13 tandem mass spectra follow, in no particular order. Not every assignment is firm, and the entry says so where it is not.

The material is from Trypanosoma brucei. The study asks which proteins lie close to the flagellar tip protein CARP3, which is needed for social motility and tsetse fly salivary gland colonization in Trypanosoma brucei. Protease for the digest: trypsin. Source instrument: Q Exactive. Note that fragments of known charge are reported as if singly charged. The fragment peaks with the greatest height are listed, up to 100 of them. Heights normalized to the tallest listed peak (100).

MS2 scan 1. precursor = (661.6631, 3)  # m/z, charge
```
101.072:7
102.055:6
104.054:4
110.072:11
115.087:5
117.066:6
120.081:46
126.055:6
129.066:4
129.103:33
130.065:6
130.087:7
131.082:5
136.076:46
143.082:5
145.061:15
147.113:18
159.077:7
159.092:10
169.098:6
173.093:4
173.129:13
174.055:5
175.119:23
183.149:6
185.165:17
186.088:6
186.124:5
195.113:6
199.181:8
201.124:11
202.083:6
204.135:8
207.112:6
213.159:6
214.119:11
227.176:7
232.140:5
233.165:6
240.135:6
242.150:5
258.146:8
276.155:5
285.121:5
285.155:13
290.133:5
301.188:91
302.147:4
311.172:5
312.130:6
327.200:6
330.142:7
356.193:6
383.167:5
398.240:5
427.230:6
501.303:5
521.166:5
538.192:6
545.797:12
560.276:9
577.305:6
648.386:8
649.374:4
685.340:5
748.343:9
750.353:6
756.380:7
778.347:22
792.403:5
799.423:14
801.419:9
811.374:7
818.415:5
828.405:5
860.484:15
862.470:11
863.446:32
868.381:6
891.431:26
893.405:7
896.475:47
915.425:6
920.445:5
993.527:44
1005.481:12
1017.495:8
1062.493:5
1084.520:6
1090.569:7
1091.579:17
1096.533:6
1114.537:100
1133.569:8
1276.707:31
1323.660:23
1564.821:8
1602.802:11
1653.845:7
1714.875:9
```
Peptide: not identified

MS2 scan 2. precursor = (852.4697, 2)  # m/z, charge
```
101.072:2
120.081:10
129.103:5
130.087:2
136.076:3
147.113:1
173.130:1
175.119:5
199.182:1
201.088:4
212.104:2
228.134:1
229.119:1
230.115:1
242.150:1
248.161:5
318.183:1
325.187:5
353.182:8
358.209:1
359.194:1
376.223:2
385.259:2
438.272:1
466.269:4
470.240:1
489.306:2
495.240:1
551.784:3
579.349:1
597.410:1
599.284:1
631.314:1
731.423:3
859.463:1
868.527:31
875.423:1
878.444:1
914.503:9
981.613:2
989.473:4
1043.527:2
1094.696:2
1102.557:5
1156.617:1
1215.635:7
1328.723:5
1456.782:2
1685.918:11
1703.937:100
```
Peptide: [Formyl]-GRIDEYLNLLLQTK [low]
Ions assigned: 101.072 [Imm-Q]; 129.103 [y1-18]; 130.087 [y1-17]; 136.076 [Imm-Y]; 147.113 [y1]; 248.161 [y2]; 358.209 [y3-18]; 359.194 [y3-17]; 376.223 [y3]; 470.240 [b4]; 489.306 [y4]; 495.240 [b8^2]; 551.784 [b9^2]; 599.284 [b5]; 875.423 [b7]; 989.473 [b8]; 1102.557 [b9]; 1215.635 [b10]; 1328.723 [b11]; 1456.782 [b12]; 1703.937 [precursor]

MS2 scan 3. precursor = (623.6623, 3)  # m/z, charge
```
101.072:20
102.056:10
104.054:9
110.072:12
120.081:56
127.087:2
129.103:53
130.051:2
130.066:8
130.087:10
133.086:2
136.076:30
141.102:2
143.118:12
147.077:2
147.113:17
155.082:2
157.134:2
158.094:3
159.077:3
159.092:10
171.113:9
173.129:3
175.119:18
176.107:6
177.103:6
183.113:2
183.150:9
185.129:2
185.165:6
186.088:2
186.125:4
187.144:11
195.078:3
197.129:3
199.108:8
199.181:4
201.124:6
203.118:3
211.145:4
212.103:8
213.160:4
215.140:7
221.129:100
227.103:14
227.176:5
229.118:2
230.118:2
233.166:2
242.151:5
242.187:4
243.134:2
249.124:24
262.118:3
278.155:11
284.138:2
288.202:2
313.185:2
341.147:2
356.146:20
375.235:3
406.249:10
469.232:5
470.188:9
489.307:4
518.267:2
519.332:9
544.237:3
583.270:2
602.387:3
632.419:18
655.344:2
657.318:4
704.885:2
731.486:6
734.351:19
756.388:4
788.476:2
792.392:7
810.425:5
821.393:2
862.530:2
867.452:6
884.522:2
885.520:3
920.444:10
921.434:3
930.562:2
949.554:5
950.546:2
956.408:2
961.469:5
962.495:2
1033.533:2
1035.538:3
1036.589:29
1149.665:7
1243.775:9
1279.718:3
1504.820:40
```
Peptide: TFNPEEISSMVLLKMK isolated at M+2 [high]; TFN[Deamidated]PEEISSMVLLKMK isolated at M+1 [very low]
PTMs: none | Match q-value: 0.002 | Taxon: Trypanosoma brucei
Ions assigned (best match): 102.056 [Imm-E]; 104.054 [Imm-M]; 120.081 [Imm-F]; 129.103 [y1-18]; 130.087 [y1-17]; 147.113 [y1]; 173.129 [internal-IS-28]; 183.113 [internal-IS-18]; 185.165 [internal-VL-28]; 199.108 [internal-PE-28]; 199.181 [internal-LL-28]; 201.124 [internal-IS]; 212.103 [internal-NP]; 213.160 [internal-VL]; 215.140 [internal-EI-28]; 221.129 [a2]; 227.103 [internal-PE]; 227.176 [internal-LL]; 242.187 [internal-LK]; 243.134 [internal-EI]; 249.124 [b2]; 262.118 [internal-FN]; 278.155 [y2]; 341.147 [internal-NPE]; 356.146 [internal-PEE]; 406.249 [y3]; 469.232 [internal-PEEI]; 470.188 [internal-NPEE]; 519.332 [y4]; 632.419 [y5]; 731.486 [y6]; 862.530 [y7]; 949.554 [y8]; 1036.589 [y9]; 1149.665 [y10]; 1504.820 [y13]

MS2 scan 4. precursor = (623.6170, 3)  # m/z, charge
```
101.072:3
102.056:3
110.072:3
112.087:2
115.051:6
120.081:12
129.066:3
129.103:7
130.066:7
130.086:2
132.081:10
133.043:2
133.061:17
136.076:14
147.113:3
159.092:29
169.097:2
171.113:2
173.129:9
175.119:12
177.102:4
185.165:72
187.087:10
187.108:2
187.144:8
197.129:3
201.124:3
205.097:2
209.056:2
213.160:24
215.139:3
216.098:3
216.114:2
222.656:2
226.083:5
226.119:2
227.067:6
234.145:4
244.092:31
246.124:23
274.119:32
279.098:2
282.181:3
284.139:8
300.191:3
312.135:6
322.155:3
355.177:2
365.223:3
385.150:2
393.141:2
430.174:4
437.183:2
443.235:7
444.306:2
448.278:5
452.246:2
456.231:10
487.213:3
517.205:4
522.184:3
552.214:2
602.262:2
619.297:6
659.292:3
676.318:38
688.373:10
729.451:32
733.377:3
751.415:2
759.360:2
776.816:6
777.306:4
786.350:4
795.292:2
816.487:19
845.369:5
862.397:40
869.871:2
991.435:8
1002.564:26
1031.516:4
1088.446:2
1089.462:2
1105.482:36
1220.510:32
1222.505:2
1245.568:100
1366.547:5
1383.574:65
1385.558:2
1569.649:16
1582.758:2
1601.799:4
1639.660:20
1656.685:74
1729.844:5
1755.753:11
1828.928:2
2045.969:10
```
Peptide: IVSWYDNEWGYSH[Carbamidomethyl]R [moderate]
Ions assigned: 102.056 [Imm-E]; 110.072 [Imm-H]; 112.087 [Imm-R-17]; 136.076 [Imm-Y]; 159.092 [Imm-W]; 169.097 [internal-VS-18]; 175.119 [y1]; 185.165 [a2]; 187.108 [internal-VS]; 213.160 [b2]; 216.098 [internal-NE-28]; 226.083 [internal-NE-18]; 244.092 [internal-NE]; 246.124 [internal-SW-28]; 274.119 [internal-SW]; 279.098 [internal-YD]; 282.181 [b3-18]; 300.191 [b3]; 393.141 [internal-YDN]; 430.174 [internal-NEW]; 437.183 [internal-SWY]; 456.231 [y3]; 522.184 [internal-YDNE]; 619.297 [y4]; 659.292 [y5-17]; 676.318 [y5]; 776.816 [y11-17^2]; 845.369 [y6-17]; 862.397 [y6]; 869.871 [y13-17^2]; 991.435 [y7]; 1088.446 [y8-17]; 1105.482 [y8]; 1220.510 [y9]; 1366.547 [y10-17]; 1383.574 [y10]; 1569.649 [y11]; 1639.660 [y12-17]; 1656.685 [y12]; 1755.753 [y13]

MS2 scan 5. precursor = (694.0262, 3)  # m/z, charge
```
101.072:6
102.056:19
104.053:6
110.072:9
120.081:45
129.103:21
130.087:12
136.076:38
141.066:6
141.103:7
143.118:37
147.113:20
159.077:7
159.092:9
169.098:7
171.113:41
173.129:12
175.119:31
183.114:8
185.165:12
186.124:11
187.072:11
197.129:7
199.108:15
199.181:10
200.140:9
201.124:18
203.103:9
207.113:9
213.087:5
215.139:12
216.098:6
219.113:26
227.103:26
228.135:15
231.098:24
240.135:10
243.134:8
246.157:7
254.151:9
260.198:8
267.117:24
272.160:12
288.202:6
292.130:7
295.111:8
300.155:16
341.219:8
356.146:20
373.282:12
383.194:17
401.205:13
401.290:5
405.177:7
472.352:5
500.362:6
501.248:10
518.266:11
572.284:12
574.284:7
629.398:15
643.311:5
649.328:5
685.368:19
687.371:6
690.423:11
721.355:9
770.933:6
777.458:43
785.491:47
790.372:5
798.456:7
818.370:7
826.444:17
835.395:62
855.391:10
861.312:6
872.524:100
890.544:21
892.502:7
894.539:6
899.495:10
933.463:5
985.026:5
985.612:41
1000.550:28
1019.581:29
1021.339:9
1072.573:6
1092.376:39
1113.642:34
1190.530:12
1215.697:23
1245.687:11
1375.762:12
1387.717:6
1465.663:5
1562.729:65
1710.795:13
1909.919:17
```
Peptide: GETK[Carbamidomethyl]TFNPEEISSMVLLK [moderate]
Ions assigned: 102.056 [Imm-E]; 104.053 [Imm-M]; 120.081 [Imm-F]; 129.103 [y1-18]; 130.087 [y1-17]; 147.113 [y1]; 159.077 [a2]; 187.072 [b2]; 260.198 [y2]; 356.146 [internal-PEE]; 373.282 [y3]; 472.352 [y4]; 574.284 [b5]; 643.311 [b11-18^2]; 690.423 [y6]; 721.355 [b6]; 777.458 [y7]; 818.370 [b7-17]; 835.395 [b7]; 872.524 [y8-18]; 890.544 [y8]; 1019.581 [y9]; 1190.530 [b10]; 1245.687 [y11]

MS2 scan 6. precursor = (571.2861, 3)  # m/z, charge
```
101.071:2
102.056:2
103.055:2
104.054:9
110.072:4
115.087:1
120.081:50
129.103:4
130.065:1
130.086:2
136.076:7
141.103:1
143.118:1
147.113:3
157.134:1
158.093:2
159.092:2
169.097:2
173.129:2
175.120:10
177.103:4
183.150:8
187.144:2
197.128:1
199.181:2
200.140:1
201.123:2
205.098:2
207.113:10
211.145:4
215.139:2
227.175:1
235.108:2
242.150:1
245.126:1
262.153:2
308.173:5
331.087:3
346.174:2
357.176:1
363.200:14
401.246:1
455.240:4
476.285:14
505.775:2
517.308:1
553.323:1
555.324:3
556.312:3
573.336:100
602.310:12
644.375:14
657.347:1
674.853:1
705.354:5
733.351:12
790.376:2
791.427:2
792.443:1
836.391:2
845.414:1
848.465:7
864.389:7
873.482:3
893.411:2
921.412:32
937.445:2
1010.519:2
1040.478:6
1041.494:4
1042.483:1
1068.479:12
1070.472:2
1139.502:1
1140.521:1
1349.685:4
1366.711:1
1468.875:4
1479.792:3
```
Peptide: LH[Carbamidomethyl]FFMMGFAPLTSR [low]; [Carbamidomethyl]-LHFFMMGFAPLTSR [very low]
Ions assigned (best match): 104.054 [Imm-M]; 110.072 [Imm-H]; 120.081 [Imm-F]; 141.103 [internal-AP-28]; 158.093 [y1-17]; 169.097 [internal-AP]; 175.120 [y1]; 177.103 [internal-GF-28]; 183.150 [internal-PL-28]; 187.144 [internal-LT-28]; 197.128 [internal-LT-18]; 205.098 [internal-GF]; 211.145 [internal-PL]; 215.139 [internal-LT]; 245.126 [y2-17]; 262.153 [y2]; 308.173 [b2]; 346.174 [y3-17]; 363.200 [y3]; 455.240 [b3]; 476.285 [y4]; 555.324 [y5-18]; 556.312 [y5-17]; 573.336 [y5]; 602.310 [b4]; 644.375 [y6]; 705.354 [a5]; 733.351 [b5]; 836.391 [a6]; 848.465 [y8]; 864.389 [b6]; 921.412 [b7]; 1068.479 [b8]

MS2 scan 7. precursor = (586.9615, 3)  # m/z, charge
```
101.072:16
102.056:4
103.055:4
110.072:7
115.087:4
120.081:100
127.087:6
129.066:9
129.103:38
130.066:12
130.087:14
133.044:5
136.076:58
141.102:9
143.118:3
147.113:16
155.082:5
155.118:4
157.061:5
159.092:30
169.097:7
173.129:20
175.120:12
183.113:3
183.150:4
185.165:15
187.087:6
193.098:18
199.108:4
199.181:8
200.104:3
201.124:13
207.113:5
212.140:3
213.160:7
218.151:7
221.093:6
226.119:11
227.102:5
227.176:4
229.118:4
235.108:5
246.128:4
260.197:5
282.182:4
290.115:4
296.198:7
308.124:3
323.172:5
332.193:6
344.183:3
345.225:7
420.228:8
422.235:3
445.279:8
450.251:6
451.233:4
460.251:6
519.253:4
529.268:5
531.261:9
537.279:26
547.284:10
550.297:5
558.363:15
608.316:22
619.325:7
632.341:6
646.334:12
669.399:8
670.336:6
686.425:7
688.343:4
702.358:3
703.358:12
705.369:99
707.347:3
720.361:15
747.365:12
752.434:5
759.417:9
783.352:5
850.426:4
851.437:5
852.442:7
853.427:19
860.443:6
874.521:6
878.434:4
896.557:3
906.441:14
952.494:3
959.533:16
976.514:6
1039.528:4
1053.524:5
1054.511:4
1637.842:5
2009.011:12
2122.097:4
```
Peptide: KYDLEAWFPASGAFR isolated at M+1 [very high]
PTMs: none | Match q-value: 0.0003 | Taxon: Trypanosoma brucei
Ions assigned: 102.056 [Imm-E]; 120.081 [Imm-F]; 136.076 [Imm-Y]; 159.092 [Imm-W]; 175.120 [y1]; 344.183 [y7-18^2]; 450.251 [y4]; 451.233 [y12^3]; 531.261 [internal-PASGAF]; 537.279 [y5]; 608.316 [y6]; 688.343 [y7-17]; 702.358 [b6-18]; 703.358 [b6-18+i]; 705.369 [y7]; 720.361 [b6]; 852.442 [y8]; 906.441 [b7]; 1053.524 [b8]

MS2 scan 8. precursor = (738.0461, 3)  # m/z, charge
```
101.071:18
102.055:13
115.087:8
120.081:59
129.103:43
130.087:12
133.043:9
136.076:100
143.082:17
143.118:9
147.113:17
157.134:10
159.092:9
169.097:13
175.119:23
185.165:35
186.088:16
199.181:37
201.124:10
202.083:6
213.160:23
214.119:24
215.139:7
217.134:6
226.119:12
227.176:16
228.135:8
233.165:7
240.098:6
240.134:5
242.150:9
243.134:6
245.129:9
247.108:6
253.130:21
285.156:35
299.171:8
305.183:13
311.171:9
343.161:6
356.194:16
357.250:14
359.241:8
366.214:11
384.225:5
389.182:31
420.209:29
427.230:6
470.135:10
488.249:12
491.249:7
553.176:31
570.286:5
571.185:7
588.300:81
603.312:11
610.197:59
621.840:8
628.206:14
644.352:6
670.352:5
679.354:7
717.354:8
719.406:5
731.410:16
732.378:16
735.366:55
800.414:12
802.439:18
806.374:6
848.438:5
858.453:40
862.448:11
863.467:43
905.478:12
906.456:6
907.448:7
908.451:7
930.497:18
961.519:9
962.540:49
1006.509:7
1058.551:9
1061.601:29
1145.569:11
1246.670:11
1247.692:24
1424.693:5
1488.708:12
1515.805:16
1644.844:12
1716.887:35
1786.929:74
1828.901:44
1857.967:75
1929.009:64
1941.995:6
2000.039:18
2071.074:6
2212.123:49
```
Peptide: NK[Formyl]LNDLEDALQQAKEDLAR [low]; [Formyl]-NKLNDLEDALQQAKEDLAR [low]
Taxon: Homo sapiens
Ions assigned (best match): 101.071 [Imm-Q]; 102.055 [Imm-E]; 136.076 [b2^2]; 175.119 [y1]; 253.130 [b2-18]; 343.161 [internal-LND]; 359.241 [y3]; 366.214 [b3-18]; 384.225 [b3]; 603.312 [y5]; 621.840 [y11^2]; 670.352 [y12-18^2]; 679.354 [y12^2]; 731.410 [y6]; 732.378 [precursor-17^3]; 735.366 [y13-17^2]; 800.414 [y14^2]; 802.439 [y7]; 906.456 [y16-17^2]; 930.497 [y8]; 1058.551 [y9]; 1828.901 [y16]; 1941.995 [y17]; 2212.123 [precursor]

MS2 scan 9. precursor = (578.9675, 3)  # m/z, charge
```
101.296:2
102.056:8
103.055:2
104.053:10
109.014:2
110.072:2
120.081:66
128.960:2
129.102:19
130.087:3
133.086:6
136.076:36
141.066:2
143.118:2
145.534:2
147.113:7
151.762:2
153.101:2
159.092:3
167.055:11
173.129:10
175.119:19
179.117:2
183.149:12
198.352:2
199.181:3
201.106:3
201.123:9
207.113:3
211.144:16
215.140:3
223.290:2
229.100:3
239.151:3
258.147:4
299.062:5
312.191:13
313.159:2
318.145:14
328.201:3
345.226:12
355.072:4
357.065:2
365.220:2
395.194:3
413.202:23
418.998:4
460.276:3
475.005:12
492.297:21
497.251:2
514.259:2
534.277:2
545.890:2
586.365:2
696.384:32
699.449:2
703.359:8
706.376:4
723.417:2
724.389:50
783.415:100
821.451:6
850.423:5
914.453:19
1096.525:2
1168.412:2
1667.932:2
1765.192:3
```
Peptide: PLTPLSDPMSGFFGLR [very high]
PTMs: none | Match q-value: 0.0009 | Taxon: Trypanosoma brucei
Ions assigned: 104.053 [Imm-M]; 120.081 [Imm-F]; 173.129 [internal-LS-28]; 175.119 [y1]; 183.149 [a2]; 201.106 [internal-PM-28]; 201.123 [internal-LS]; 211.144 [b2]; 215.140 [internal-LT]; 229.100 [internal-PM]; 312.191 [b3]; 328.201 [y3-17]; 345.226 [y3]; 413.202 [internal-PLSD]; 492.297 [y4]; 497.251 [y9-18^2]; 696.384 [y6]; 703.359 [y13-18^2]; 706.376 [b7-18]; 724.389 [b7]; 783.415 [y7]; 821.451 [b8]; 914.453 [y8]; 1096.525 [b11]

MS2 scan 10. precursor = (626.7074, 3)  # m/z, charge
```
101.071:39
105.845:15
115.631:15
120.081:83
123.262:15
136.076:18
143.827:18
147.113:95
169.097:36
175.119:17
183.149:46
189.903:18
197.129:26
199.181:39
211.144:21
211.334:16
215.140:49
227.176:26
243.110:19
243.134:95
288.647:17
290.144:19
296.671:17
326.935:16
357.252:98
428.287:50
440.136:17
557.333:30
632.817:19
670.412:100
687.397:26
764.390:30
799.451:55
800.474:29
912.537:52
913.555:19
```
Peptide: EILLSQPALLELEAPIK isolated at M+1 [very high]
PTMs: none | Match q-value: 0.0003 | Taxon: Trypanosoma brucei
Ions assigned: 101.071 [Imm-Q]; 147.113 [y1]; 169.097 [internal-PA]; 183.149 [internal-PI-28]; 199.181 [internal-IL-28]; 211.144 [internal-PI]; 215.140 [a2]; 227.176 [internal-IL]; 243.134 [b2]; 357.252 [y3]; 428.287 [y4]; 557.333 [y5]; 670.412 [y6]; 799.451 [y7]; 912.537 [y8]

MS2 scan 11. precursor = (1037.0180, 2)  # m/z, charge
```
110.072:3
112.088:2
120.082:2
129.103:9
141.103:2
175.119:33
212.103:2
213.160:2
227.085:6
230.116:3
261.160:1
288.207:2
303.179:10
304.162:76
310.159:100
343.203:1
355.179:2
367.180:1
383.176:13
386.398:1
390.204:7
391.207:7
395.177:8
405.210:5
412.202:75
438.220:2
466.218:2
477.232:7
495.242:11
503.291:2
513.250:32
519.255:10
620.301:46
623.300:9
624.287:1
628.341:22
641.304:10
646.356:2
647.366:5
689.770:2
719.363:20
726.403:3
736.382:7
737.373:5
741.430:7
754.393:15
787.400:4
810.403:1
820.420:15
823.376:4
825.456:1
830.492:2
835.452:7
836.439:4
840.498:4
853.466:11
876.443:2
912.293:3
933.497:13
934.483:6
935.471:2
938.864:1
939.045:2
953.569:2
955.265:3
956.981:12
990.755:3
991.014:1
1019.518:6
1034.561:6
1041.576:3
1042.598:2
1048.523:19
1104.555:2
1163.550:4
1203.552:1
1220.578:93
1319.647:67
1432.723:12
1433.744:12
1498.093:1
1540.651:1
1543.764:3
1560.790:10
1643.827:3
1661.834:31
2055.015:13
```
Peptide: GK[Biotin]TQIVGDDLTVTNTER [high]
PTMs: biotinylation on K2 | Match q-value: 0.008 | Taxon: Trypanosoma brucei
Ions assigned: 112.088 [Imm-R-17]; 175.119 [y1]; 212.103 [internal-TQ-18]; 213.160 [internal-IV]; 230.116 [internal-TQ]; 304.162 [y2]; 395.177 [b2-17]; 405.210 [y3]; 412.202 [b2]; 495.242 [b3-18]; 513.250 [b3]; 519.255 [y4]; 620.301 [y5]; 623.300 [b4-18]; 624.287 [b4-17]; 641.304 [b4]; 719.363 [y6]; 726.403 [a5]; 736.382 [b5-18]; 737.373 [b5-17]; 754.393 [b5]; 820.420 [y7]; 835.452 [b6-18]; 836.439 [b6-17]; 853.466 [b6]; 876.443 [b15-18^2]; 933.497 [y8]; 1048.523 [y9]; 1163.550 [y10]; 1203.552 [y11-17]; 1220.578 [y11]; 1319.647 [y12]; 1432.723 [y13]; 1543.764 [y14-17]; 1560.790 [y14]; 1643.827 [y15-18]; 1661.834 [y15]

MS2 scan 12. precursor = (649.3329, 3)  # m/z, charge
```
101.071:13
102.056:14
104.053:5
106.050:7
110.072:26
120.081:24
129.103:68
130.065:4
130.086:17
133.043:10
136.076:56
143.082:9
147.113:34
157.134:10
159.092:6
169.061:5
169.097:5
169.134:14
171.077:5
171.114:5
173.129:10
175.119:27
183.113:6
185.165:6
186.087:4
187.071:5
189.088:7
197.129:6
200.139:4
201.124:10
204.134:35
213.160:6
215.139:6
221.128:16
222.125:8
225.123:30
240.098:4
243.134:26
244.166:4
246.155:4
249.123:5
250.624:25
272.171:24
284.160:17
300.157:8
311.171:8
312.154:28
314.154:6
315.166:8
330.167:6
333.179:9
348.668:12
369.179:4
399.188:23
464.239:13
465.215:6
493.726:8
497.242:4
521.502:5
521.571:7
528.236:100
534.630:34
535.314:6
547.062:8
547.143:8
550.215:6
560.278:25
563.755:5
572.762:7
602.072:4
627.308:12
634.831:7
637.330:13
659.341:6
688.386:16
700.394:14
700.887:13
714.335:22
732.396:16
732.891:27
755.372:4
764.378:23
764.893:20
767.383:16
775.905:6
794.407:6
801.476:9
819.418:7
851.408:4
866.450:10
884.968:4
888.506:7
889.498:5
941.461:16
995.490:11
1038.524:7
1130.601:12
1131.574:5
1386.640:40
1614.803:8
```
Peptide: RM[Oxidation]SHVSTGGGASLELLEGK isolated at M+1 [high]; RMSH[Oxidation]VSTGGGASLELLEGK isolated at M+1 [very low]
PTMs: oxidation on M2 | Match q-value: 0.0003
Ions assigned (best match): 102.056 [Imm-E]; 104.053 [Imm-M]; 110.072 [Imm-H]; 129.103 [y1-18]; 130.086 [y1-17]; 147.113 [y1]; 186.087 [internal-GGA]; 204.134 [y2]; 300.157 [internal-LEG]; 312.154 [internal-SLE-18]; 314.154 [b5^2]; 315.166 [y3-18]; 330.167 [internal-SLE]; 333.179 [y3]; 348.668 [b6-18^2]; 399.188 [b7-18^2]; 464.239 [b4-64]; 465.215 [b9^2]; 493.726 [b10^2]; 528.236 [b4]; 563.755 [b12-18^2]; 572.762 [b12^2]; 627.308 [b5]; 688.386 [y6]; 714.335 [b6]; 801.476 [y7]; 888.506 [y8]; 1130.601 [y12]; 1386.640 [b14]

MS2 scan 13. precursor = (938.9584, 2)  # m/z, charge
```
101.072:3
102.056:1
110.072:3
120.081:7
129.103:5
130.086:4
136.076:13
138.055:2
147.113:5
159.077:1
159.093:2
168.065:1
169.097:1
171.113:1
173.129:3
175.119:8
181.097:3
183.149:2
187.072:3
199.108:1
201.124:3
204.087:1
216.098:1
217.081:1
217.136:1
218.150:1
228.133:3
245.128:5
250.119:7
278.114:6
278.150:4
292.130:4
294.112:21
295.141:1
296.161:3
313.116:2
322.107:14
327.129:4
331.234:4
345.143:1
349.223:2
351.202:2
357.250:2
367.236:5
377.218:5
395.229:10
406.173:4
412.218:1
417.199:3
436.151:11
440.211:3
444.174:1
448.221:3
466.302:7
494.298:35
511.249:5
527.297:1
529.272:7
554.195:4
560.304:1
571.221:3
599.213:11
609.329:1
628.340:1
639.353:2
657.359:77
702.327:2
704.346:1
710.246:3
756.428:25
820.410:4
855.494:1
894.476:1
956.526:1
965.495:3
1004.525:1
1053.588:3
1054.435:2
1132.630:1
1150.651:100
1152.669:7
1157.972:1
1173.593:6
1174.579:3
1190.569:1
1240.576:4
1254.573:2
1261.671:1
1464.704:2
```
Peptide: C[Trioxidation]GINYQPPTVVPGGDLAK [high]
PTMs: trioxidation on C1 | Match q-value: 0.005 | Taxon: Trypanosoma brucei
Ions assigned: 101.072 [Imm-Q]; 129.103 [y1-18]; 130.086 [y1-17]; 136.076 [Imm-Y]; 147.113 [y1]; 171.113 [internal-GI]; 181.097 [internal-PT-18]; 199.108 [internal-PT]; 201.124 [y2-17]; 218.150 [y2]; 228.133 [internal-IN]; 250.119 [internal-NY-28]; 278.114 [internal-NY]; 278.150 [internal-PPT-18]; 292.130 [internal-YQ]; 294.112 [a3]; 296.161 [internal-PPT]; 322.107 [b3]; 327.129 [internal-PGGD]; 331.234 [y3]; 395.229 [internal-PPTV]; 406.173 [internal-NYQ]; 436.151 [b4]; 440.211 [internal-PGGDL]; 448.221 [internal-GINY]; 494.298 [internal-PPTVV]; 511.249 [internal-PGGDLA]; 527.297 [y11^2]; 560.304 [y6]; 571.221 [a5]; 599.213 [b5]; 639.353 [y7-18]; 657.359 [y7]; 710.246 [b6-17]; 756.428 [y8]; 855.494 [y9]; 956.526 [y10]; 1053.588 [y11]; 1132.630 [y12-18]; 1150.651 [y12]; 1261.671 [y13-17]